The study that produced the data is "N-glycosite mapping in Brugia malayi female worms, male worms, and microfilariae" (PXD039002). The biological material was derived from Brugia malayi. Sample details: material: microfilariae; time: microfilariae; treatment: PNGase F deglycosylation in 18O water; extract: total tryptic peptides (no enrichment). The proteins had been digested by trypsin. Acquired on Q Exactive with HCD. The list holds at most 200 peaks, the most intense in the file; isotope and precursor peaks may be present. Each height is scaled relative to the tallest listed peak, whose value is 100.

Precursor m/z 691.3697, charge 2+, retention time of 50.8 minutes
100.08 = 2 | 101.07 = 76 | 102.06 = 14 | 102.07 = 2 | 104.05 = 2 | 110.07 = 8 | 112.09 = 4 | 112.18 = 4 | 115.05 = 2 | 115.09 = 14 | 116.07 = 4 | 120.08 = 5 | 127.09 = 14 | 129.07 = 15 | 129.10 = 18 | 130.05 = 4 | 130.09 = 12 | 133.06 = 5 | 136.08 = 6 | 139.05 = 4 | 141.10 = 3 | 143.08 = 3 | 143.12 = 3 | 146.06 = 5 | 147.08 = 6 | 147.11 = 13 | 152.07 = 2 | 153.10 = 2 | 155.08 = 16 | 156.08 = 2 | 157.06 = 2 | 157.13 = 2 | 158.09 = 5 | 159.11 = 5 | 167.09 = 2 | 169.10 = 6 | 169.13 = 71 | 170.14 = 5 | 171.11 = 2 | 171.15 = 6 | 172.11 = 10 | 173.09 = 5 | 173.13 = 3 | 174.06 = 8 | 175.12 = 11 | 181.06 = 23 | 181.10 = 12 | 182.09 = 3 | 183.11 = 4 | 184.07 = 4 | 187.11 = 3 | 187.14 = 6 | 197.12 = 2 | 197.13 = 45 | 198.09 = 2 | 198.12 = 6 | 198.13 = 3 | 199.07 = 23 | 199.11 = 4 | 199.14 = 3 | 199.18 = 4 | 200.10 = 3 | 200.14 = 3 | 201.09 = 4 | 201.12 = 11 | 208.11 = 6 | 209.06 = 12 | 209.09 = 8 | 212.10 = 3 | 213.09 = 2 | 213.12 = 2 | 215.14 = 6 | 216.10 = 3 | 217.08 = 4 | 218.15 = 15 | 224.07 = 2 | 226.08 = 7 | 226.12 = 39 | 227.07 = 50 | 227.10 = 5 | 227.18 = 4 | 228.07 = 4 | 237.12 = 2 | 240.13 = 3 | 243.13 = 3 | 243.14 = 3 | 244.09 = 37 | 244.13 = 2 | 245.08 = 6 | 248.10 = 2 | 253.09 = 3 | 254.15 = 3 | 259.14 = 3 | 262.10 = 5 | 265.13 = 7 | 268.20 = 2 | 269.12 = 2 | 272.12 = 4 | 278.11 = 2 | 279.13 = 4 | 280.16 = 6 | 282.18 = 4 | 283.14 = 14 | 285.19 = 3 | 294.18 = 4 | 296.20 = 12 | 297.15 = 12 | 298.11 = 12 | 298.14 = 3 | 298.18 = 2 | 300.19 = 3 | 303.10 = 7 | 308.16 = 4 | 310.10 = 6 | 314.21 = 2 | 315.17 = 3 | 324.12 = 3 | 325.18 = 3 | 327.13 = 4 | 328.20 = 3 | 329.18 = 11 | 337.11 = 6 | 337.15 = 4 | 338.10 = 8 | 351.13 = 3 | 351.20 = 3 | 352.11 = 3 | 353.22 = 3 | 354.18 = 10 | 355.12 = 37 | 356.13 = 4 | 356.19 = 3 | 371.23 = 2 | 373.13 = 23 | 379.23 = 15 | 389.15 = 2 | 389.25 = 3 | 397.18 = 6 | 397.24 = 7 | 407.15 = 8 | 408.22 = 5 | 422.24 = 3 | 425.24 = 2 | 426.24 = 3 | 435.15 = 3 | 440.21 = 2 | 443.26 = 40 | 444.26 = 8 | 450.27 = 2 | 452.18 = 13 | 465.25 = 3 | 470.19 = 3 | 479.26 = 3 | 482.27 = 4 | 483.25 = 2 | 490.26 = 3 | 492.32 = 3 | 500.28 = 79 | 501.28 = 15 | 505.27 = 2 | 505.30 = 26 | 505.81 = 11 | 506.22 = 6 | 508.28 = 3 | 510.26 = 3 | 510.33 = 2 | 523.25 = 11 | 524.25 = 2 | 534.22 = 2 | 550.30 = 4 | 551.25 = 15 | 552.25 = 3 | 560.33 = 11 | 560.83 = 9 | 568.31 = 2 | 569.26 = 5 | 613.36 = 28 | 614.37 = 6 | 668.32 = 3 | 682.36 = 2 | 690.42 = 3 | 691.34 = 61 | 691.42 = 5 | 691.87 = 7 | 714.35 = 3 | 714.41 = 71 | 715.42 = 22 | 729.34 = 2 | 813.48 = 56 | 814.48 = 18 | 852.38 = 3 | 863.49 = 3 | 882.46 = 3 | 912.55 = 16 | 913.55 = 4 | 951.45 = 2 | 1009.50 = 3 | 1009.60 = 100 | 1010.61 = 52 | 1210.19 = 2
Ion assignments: 147.11 y1 +K, 218.15 y2 +A, 443.26 y4 +PQ, 500.28 y5 +G, 613.36 y6 +L, 714.41 y7 +T, 813.48 y8 +V, 912.55 y9 +V, 1009.60 y10 +P, 505.30 y10^2, 245.08 b2 +ED, 373.13 b3 +Q, 470.19 b4 +P, 569.26 b5 +V, 668.32 b6 +V, 882.46 b8 +TL, 129.10 y1-18, 130.09 y1-17, 200.14 y2-18, 201.12 y2-17, 328.20 y3-18, 329.18 y3-17, 426.24 y4-17, 483.25 y5-17, 560.33 y11-18^2, 227.07 b2-18, 355.12 b3-18, 452.18 b4-18, 551.25 b5-18, 102.06 a1, 217.08 a2, 682.36 parent-18^2, 127.09 internal GP-28, 143.12 internal LG-28, 155.08 internal GP, 169.13 internal PV-28, 171.11 internal LG, 171.15 internal VV-28, 172.11 internal QA-28, 187.14 internal TL-28, 197.13 internal PV, 198.12 internal QP-28, 199.14 internal VV, 200.10 internal QA, 215.14 internal TL, 216.10 internal DQ-28, 226.12 internal QP, 244.09 internal DQ, 282.18 internal VVT-18, 283.14 internal GPQ, 296.20 internal PVV, 297.15 internal PQA, 300.19 internal VVT, 314.21 internal VTL, 325.18 internal QPV, 354.18 internal GPQA, 371.23 internal VTLG, 397.24 internal PVVT, 440.21 internal DQPV, 510.33 internal PVVTL, 101.07 imm. Q, 102.07 imm. Q+i, 170.14 internal PV-28+i, 198.13 internal PV+i, 228.07 b2-18+i, 356.13 b3-18+i, 444.26 y4+i, 501.28 y5+i, 505.81 y10^2+i, 552.25 b5-18+i, 560.83 y11-18^2+i, 614.37 y6+i, 715.42 y7+i, 814.48 y8+i, 913.55 y9+i, 1010.61 y10+i
Rank 1: EDQPVVTLGPQAK, probability 99%
Mods: none; Molecular formula: C60H100N16O21; Precursor error: -0.0 ppm; From protein: Ribosomal protein S14 (bma-rps-14, A0A1S0QIB0); Residues: 10-22; Measured neutral mass: 1380.725 Da; Order not fixed by the main ion series: E1-D2, P10-Q11